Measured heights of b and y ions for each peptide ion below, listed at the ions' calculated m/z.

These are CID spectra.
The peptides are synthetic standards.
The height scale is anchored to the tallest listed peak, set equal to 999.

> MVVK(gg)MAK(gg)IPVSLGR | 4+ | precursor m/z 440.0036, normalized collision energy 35
m/z 173.116 intensidad 50 y3²⁺
m/z 175.119 intensidad 10 y1
m/z 216.632 intensidad 110 y4²⁺
m/z 231.116 intensidad 190 b2
m/z 232.140 intensidad 230 y2
m/z 286.665 intensidad 80 b4²⁺
m/z 314.692 intensidad 300 y6²⁺
m/z 328.538 intensidad 20 y8³⁺
m/z 330.185 intensidad 80 b3
m/z 339.518 intensidad 20 b7³⁺
m/z 345.224 intensidad 180 y3
m/z 352.185 intensidad 70 b5²⁺
m/z 371.235 intensidad 40 y7²⁺
m/z 377.212 intensidad 80 b8³⁺
m/z 387.704 intensidad 70 b6²⁺
m/z 395.897 intensidad 100 y10³⁺
m/z 409.563 intensidad 130 b9³⁺
m/z 432.257 intensidad 999 y4
m/z 471.597 intensidad 170 b11³⁺
m/z 476.610 intensidad 80 y11³⁺
m/z 492.303 intensidad 270 y8²⁺
m/z 508.773 intensidad 60 b7²⁺
m/z 509.633 intensidad 679 y12³⁺
m/z 527.822 intensidad 160 y9²⁺
m/z 528.298 intensidad 130 b13³⁺
m/z 531.325 intensidad 90 y5
m/z 542.656 intensidad 170 y13³⁺
m/z 565.315 intensidad 200 b8²⁺
m/z 572.322 intensidad 40 b4
m/z 593.342 intensidad 170 y10²⁺
m/z 613.841 intensidad 90 b9²⁺
m/z 628.378 intensidad 180 y6
m/z 663.375 intensidad 150 b10²⁺
m/z 703.363 intensidad 20 b5
m/z 706.891 intensidad 80 b11²⁺
m/z 741.462 intensidad 20 y7
m/z 774.400 intensidad 10 b6

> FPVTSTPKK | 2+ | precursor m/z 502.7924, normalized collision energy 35
m/z 147.113 intensidad 30 y1
m/z 245.128 intensidad 260 b2
m/z 275.208 intensidad 10 y2
m/z 280.674 intensidad 10 y5²⁺
m/z 344.197 intensidad 180 b3
m/z 372.261 intensidad 120 y3
m/z 380.732 intensidad 120 y7²⁺
m/z 429.258 intensidad 999 y8²⁺
m/z 445.245 intensidad 90 b4
m/z 473.308 intensidad 80 y4
m/z 532.277 intensidad 20 b5
m/z 560.340 intensidad 210 y5
m/z 633.324 intensidad 90 b6
m/z 661.388 intensidad 649 y6
m/z 760.456 intensidad 719 y7
m/z 857.509 intensidad 120 y8
m/z 858.472 intensidad 370 b8

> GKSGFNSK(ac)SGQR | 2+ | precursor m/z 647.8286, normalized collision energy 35
m/z 186.124 intensidad 70 b2
m/z 273.156 intensidad 50 b3
m/z 303.178 intensidad 30 y2
m/z 330.177 intensidad 20 b4
m/z 360.199 intensidad 150 y3
m/z 409.709 intensidad 20 y7²⁺
m/z 447.231 intensidad 400 y4
m/z 477.246 intensidad 100 b5
m/z 483.244 intensidad 20 y8²⁺
m/z 511.754 intensidad 10 y9²⁺
m/z 555.270 intensidad 100 y10²⁺
m/z 560.773 intensidad 20 b11²⁺
m/z 591.289 intensidad 100 b6
m/z 617.337 intensidad 260 y5
m/z 619.318 intensidad 110 y11²⁺
m/z 678.321 intensidad 30 b7
m/z 704.369 intensidad 460 y6
m/z 818.411 intensidad 629 y7
m/z 848.426 intensidad 130 b8
m/z 935.458 intensidad 70 b9
m/z 965.480 intensidad 190 y8
m/z 992.480 intensidad 20 b10
m/z 1022.501 intensidad 579 y9
m/z 1109.533 intensidad 999 y10
m/z 1120.538 intensidad 100 b11

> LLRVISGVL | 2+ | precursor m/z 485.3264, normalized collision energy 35
m/z 227.175 intensidad 20 b2
m/z 231.170 intensidad 30 y2
m/z 288.192 intensidad 20 y3
m/z 370.245 intensidad 70 b7²⁺
m/z 375.224 intensidad 110 y4
m/z 383.277 intensidad 50 b3
m/z 419.779 intensidad 999 b8²⁺
m/z 587.376 intensidad 30 y6
m/z 595.429 intensidad 250 b5
m/z 682.461 intensidad 110 b6
m/z 739.482 intensidad 120 b7
m/z 743.477 intensidad 70 y7
m/z 838.551 intensidad 629 b8

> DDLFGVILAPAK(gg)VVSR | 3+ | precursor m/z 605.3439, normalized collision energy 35
m/z 231.061 intensidad 30 b2
m/z 262.151 intensidad 10 y2
m/z 344.145 intensidad 140 b3
m/z 361.219 intensidad 10 y3
m/z 435.761 intensidad 150 y7²⁺
m/z 460.288 intensidad 20 y4
m/z 471.280 intensidad 240 y8²⁺
m/z 491.214 intensidad 120 b4
m/z 527.822 intensidad 70 y9²⁺
m/z 548.235 intensidad 20 b5
m/z 584.364 intensidad 350 y10²⁺
m/z 633.898 intensidad 70 y11²⁺
m/z 647.304 intensidad 60 b6
m/z 662.409 intensidad 999 y12²⁺
m/z 677.872 intensidad 10 b12²⁺
m/z 735.943 intensidad 420 y13²⁺
m/z 760.388 intensidad 20 b7
m/z 792.485 intensidad 260 y14²⁺
m/z 870.516 intensidad 50 y7
m/z 873.472 intensidad 40 b8
m/z 941.553 intensidad 20 y8
m/z 944.509 intensidad 30 b9

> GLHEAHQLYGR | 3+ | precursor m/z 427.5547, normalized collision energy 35
m/z 171.113 intensidad 67 b2
m/z 219.111 intensidad 67 b4²⁺
m/z 232.140 intensidad 166 y2
m/z 308.172 intensidad 200 b3
m/z 318.677 intensidad 100 y5²⁺
m/z 323.159 intensidad 300 b6²⁺
m/z 387.188 intensidad 999 b7²⁺
m/z 395.204 intensidad 599 y3
m/z 437.214 intensidad 133 b4
m/z 443.730 intensidad 200 b8²⁺
m/z 487.246 intensidad 566 y8²⁺
m/z 508.251 intensidad 699 b5
m/z 525.262 intensidad 33 b9²⁺
m/z 555.776 intensidad 832 y9²⁺
m/z 636.346 intensidad 400 y5
m/z 645.310 intensidad 333 b6
m/z 773.369 intensidad 33 b7
m/z 844.442 intensidad 33 y7

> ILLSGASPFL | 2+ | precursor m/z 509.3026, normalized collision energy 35
m/z 227.175 intensidad 30 b2
m/z 279.170 intensidad 30 y2
m/z 340.259 intensidad 30 b3
m/z 376.223 intensidad 170 y3
m/z 427.292 intensidad 40 b4
m/z 463.255 intensidad 779 y4
m/z 534.292 intensidad 10 y5
m/z 555.350 intensidad 999 b6
m/z 591.314 intensidad 30 y6
m/z 642.382 intensidad 130 b7
m/z 678.346 intensidad 60 y7
m/z 739.435 intensidad 10 b8
m/z 791.430 intensidad 20 y8
m/z 886.503 intensidad 130 b9
m/z 904.514 intensidad 20 y9

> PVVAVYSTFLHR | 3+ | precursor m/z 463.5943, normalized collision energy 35
m/z 175.119 intensidad 50 y1
m/z 197.128 intensidad 200 b2
m/z 213.135 intensidad 10 y3²⁺
m/z 286.669 intensidad 80 y4²⁺
m/z 296.197 intensidad 80 b3
m/z 312.178 intensidad 150 y2
m/z 337.193 intensidad 90 y5²⁺
m/z 367.234 intensidad 130 b4
m/z 380.709 intensidad 120 y6²⁺
m/z 425.262 intensidad 250 y3
m/z 466.302 intensidad 40 b5
m/z 511.775 intensidad 160 y8²⁺
m/z 547.293 intensidad 210 y9²⁺
m/z 572.330 intensidad 230 y4
m/z 596.827 intensidad 999 y10²⁺
m/z 607.832 intensidad 60 b11²⁺
m/z 629.366 intensidad 100 b6
m/z 646.362 intensidad 300 y11²⁺
m/z 673.378 intensidad 110 y5
m/z 716.398 intensidad 20 b7
m/z 760.410 intensidad 130 y6
m/z 817.445 intensidad 20 b8
m/z 923.473 intensidad 70 y7
m/z 1022.542 intensidad 10 y8

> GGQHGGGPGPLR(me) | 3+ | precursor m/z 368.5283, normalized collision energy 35
m/z 115.050 intensidad 20 b2
m/z 189.135 intensidad 60 y1
m/z 200.139 intensidad 310 y3²⁺
m/z 219.098 intensidad 10 b5²⁺
m/z 228.650 intensidad 20 y4²⁺
m/z 276.120 intensidad 40 b7²⁺
m/z 277.176 intensidad 999 y5²⁺
m/z 302.219 intensidad 130 y2
m/z 305.687 intensidad 140 y6²⁺
m/z 324.646 intensidad 410 b8²⁺
m/z 334.198 intensidad 30 y7²⁺
m/z 353.157 intensidad 859 b9²⁺
m/z 362.709 intensidad 799 y8²⁺
m/z 380.168 intensidad 40 b4
m/z 399.271 intensidad 969 y3
m/z 401.683 intensidad 50 b10²⁺
m/z 431.238 intensidad 70 y9²⁺
m/z 437.189 intensidad 30 b5
m/z 456.293 intensidad 589 y4
m/z 458.225 intensidad 30 b11²⁺
m/z 494.211 intensidad 90 b6
m/z 495.267 intensidad 110 y10²⁺
m/z 523.778 intensidad 20 y11²⁺
m/z 551.232 intensidad 529 b7
m/z 553.346 intensidad 80 y5
m/z 705.306 intensidad 130 b9

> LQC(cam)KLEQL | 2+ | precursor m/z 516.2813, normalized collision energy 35
m/z 242.150 intensidad 490 b2
m/z 260.160 intensidad 80 y2
m/z 386.705 intensidad 30 b6²⁺
m/z 389.203 intensidad 40 y3
m/z 395.710 intensidad 60 y6²⁺
m/z 402.181 intensidad 100 b3
m/z 450.734 intensidad 749 b7²⁺
m/z 459.739 intensidad 250 y7²⁺
m/z 502.287 intensidad 30 y4
m/z 530.276 intensidad 40 b4
m/z 630.382 intensidad 100 y5
m/z 643.360 intensidad 90 b5
m/z 772.402 intensidad 300 b6
m/z 790.413 intensidad 999 y6
m/z 900.461 intensidad 60 b7
m/z 918.471 intensidad 20 y7

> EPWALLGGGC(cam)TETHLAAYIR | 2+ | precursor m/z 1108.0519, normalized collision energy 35
m/z 451.266 intensidad 170 y3
m/z 484.219 intensidad 30 b4
m/z 522.303 intensidad 190 y4
m/z 593.341 intensidad 290 y5
m/z 597.303 intensidad 80 b5
m/z 667.830 intensidad 20 y11²⁺
m/z 696.340 intensidad 20 y12²⁺
m/z 706.425 intensidad 210 y6
m/z 710.387 intensidad 120 b6
m/z 753.362 intensidad 100 y14²⁺
m/z 767.409 intensidad 30 b7
m/z 809.904 intensidad 160 y15²⁺
m/z 811.885 intensidad 20 b15²⁺
m/z 824.430 intensidad 30 b8
m/z 843.484 intensidad 190 y7
m/z 847.404 intensidad 30 b16²⁺
m/z 866.446 intensidad 160 y16²⁺
m/z 881.452 intensidad 50 b9
m/z 882.922 intensidad 40 b17²⁺
m/z 901.965 intensidad 130 y17²⁺
m/z 944.531 intensidad 260 y8
m/z 964.454 intensidad 20 b18²⁺
m/z 995.004 intensidad 380 y18²⁺
m/z 1041.482 intensidad 20 b10
m/z 1043.531 intensidad 470 y19²⁺
m/z 1073.574 intensidad 120 y9
m/z 1142.530 intensidad 30 b11
m/z 1174.621 intensidad 150 y10
m/z 1271.573 intensidad 40 b12
m/z 1334.652 intensidad 130 y11
m/z 1372.620 intensidad 30 b13
m/z 1391.674 intensidad 210 y12
m/z 1448.695 intensidad 350 y13
m/z 1505.717 intensidad 999 y14
m/z 1509.679 intensidad 50 b14
m/z 1618.801 intensidad 320 y15
m/z 1622.763 intensidad 130 b15
m/z 1693.800 intensidad 80 b16
m/z 1731.885 intensidad 80 y16
m/z 1764.837 intensidad 80 b17
m/z 1802.922 intensidad 20 y17
m/z 1927.901 intensidad 30 b18

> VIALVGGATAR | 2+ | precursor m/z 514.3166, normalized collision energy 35
m/z 175.119 intensidad 110 y1
m/z 213.160 intensidad 150 b2
m/z 246.156 intensidad 50 y2
m/z 284.197 intensidad 170 b3
m/z 316.180 intensidad 20 y7²⁺
m/z 347.204 intensidad 90 y3
m/z 397.281 intensidad 300 b4
m/z 408.240 intensidad 80 y9²⁺
m/z 418.241 intensidad 70 y4
m/z 464.782 intensidad 70 y10²⁺
m/z 475.262 intensidad 310 y5
m/z 496.349 intensidad 969 b5
m/z 532.284 intensidad 999 y6
m/z 553.371 intensidad 170 b6
m/z 610.392 intensidad 90 b7
m/z 631.352 intensidad 440 y7
m/z 681.429 intensidad 90 b8
m/z 744.436 intensidad 110 y8
m/z 782.477 intensidad 40 b9
m/z 815.473 intensidad 370 y9
m/z 853.514 intensidad 40 b10